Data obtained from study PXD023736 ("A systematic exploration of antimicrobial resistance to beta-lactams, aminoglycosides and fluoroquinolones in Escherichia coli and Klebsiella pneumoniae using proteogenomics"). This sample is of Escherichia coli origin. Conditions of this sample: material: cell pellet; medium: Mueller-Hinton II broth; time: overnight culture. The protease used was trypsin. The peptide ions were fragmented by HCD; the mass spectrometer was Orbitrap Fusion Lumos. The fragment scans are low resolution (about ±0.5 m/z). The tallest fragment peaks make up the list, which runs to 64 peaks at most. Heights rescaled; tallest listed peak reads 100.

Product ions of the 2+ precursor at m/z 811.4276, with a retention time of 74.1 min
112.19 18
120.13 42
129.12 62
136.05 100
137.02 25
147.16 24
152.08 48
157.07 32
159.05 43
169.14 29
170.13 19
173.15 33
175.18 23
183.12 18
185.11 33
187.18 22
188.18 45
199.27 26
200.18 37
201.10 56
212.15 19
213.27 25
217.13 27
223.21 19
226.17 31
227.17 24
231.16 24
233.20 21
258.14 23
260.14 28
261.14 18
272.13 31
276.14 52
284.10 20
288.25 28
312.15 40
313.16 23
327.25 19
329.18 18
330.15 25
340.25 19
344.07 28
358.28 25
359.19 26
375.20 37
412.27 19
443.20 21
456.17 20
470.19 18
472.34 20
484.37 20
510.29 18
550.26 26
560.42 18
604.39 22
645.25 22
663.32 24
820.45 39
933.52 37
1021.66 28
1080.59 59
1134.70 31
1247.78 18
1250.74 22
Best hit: SGMVLLDDFGDIVLK
Match probability: 90%
Lower-ranked matches: none
Elemental formula: C73H120N16O23S
Calculated monoisotopic mass: 1620.8433 Da
Explained intensity: 22%
Bonds covered: 8 of 14
From protein: Putative membrane protein IgaA homolog (yrfF, P58720)
Taxon: Escherichia coli
Neutral mass: 1620.841 Da
Annotated peaks:
147.16: y1
260.14: y2
359.19: y3
472.34: y4
1021.66: y9
1134.70: y10
1247.78: y11
276.14: b3
375.20: b4
129.12: y1-H2O
258.14: b3-H2O
470.19: b5-H2O
120.13: imm(F)